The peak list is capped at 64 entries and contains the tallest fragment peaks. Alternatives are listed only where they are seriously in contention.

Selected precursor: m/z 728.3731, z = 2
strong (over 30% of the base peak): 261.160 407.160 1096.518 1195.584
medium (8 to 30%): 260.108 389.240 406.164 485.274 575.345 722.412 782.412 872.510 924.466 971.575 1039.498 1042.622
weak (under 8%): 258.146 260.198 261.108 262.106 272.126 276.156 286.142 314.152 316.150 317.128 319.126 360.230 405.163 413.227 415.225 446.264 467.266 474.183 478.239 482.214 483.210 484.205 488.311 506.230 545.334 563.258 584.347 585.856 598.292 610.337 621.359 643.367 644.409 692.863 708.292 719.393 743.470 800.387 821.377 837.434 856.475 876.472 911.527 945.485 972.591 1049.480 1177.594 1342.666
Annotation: 276.156 (y2 +EK); 389.240 (y3 +L); 488.311 (y4 +V); 575.345 (y5 +S); 722.412 (y6 +F); 837.434 (y7 +D); 924.466 (y8 +S); 1039.498 (y9 +D); 1096.518 (y10 +G); 1195.584 (y11 +V); 598.292 (y11^2); 1342.666 (y12 +F); 261.160 (b2 +LF); 360.230 (b3 +V); 258.146 (y2-18); 1177.594 (y11-18); 1049.480 (b10-18); 272.126 (VGD internal)
Candidate: LFVGDSDFSVLEK
Probability correct: 99%
Alternative assignments: none found
Mods: none
Chemical formula: C67H102N14O22
Mass error: +1.6 ppm
Bond coverage: 11 of 12
Source protein: Serine/threonine protein kinase (MXAN_5696, Q1D0I9)
Location: 229-241
Taxon: Myxococcus xanthus
Neutral mass: 1454.732 Da
Another precursor seems to contribute: GIDKAVEVVVGELK/2 at m/z 728.42, with 260.198 (y2); 286.142 (b3); 446.264 (y4); 485.274 (b5); 545.334 (y5); 743.470 (y7); 872.510 (y8); 911.527 (b9); 971.575 (y9); 1042.622 (y10)

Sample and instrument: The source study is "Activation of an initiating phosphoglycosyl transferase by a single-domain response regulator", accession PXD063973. The biological material was derived from Myxococcus xanthus DK 1622. The proteins underwent trypsin digestion. MS instrument: Orbitrap Exploris 480 | fragmentation: HCD.